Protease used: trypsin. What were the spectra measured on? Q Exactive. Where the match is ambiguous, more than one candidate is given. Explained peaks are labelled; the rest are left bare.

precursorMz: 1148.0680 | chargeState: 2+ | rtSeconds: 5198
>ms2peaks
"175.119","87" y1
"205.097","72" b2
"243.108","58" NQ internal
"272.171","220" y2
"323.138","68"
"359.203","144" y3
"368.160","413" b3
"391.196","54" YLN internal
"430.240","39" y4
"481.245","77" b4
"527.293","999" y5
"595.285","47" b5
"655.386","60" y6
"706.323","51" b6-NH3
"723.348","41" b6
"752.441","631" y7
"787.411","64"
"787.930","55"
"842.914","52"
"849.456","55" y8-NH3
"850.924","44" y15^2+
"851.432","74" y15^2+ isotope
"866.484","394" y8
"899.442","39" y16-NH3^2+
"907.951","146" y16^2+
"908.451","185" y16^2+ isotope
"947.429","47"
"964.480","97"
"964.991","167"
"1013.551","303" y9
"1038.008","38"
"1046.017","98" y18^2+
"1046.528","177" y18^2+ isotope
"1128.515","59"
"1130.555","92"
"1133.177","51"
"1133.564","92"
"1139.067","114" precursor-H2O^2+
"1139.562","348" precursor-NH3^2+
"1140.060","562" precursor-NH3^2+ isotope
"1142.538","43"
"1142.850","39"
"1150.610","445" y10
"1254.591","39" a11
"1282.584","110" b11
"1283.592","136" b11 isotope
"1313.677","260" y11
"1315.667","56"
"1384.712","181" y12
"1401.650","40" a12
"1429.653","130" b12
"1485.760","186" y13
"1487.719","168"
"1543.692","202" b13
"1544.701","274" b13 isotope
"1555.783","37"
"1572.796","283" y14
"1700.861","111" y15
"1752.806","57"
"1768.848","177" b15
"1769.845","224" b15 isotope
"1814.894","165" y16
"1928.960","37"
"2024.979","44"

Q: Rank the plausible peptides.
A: GFYLNQSTAYHFNPKPASPR (prob. 0.99)

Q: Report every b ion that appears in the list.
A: b2, b3, b4, b5, b6, b11, b12, b13 and b15.

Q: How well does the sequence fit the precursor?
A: Since the calculated m/z is 1148.0689, the error works out to -0.8 ppm.